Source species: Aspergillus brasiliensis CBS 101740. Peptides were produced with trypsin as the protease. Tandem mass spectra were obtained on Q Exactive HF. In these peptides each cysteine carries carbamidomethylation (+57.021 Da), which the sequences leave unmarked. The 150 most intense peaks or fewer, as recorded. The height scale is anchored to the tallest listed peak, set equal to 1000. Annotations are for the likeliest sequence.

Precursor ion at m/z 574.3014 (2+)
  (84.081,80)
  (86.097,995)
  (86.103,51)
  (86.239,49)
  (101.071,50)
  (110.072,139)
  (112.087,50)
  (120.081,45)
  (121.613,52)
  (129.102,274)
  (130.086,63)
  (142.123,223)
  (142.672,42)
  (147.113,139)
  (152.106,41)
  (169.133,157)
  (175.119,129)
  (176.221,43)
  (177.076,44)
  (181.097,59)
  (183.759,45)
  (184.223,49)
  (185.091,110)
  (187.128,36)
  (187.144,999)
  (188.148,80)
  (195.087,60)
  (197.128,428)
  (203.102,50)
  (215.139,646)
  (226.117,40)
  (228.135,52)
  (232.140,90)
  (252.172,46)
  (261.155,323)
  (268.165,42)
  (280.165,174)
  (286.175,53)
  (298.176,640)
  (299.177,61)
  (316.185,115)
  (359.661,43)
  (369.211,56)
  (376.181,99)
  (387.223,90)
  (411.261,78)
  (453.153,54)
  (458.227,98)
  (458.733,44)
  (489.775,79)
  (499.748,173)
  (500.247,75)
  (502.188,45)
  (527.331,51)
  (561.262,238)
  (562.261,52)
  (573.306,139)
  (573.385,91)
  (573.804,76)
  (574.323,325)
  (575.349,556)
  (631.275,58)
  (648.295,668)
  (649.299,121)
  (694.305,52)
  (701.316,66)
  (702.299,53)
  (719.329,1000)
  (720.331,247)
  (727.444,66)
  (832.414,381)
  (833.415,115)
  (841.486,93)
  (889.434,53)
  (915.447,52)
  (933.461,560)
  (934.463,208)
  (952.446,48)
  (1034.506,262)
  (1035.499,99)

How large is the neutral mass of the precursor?
In daltons, 1146.588, from (m/z − 1.00728) × 2.

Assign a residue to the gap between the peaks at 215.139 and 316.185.
The gap equals 101.046 and corresponds to threonine (T), which has a residue mass of 101.048.

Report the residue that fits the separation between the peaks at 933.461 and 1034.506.
Peak-to-peak difference 101.045; matches threonine (T), residue mass 101.048.

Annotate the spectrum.
147.11 -> y1, 261.16 -> y2, 376.18 -> y3, 561.26 -> y5, 648.30 -> y6, 719.33 -> y7, 832.41 -> y8, 933.46 -> y9, 1034.51 -> y10, 215.14 -> b2, 316.19 -> b3, 129.10 -> y1-H2O, 130.09 -> y1-NH3, 701.32 -> y7-H2O, 702.30 -> y7-NH3, 915.45 -> y9-H2O, 458.23 -> y9-H2O^2, 197.13 -> b2-H2O, 298.18 -> b3-H2O, 411.26 -> b4-H2O, 187.14 -> a2, 185.09 -> internal TT-H2O, 203.10 -> internal TT, 268.17 -> internal TLA-H2O, 286.18 -> internal TLA, 387.22 -> internal TTLA, 84.08 -> imm. K-NH3, 86.10 -> imm. L/I, 101.07 -> imm. Q, 188.15 -> a2 13C, 299.18 -> b3-H2O 13C, 458.73 -> y9-H2O^2 13C, 562.26 -> y5 13C, 649.30 -> y6 13C, 720.33 -> y7 13C, 833.42 -> y8 13C, 934.46 -> y9 13C

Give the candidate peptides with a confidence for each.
{"ITTLASGQDNK": "very strong"}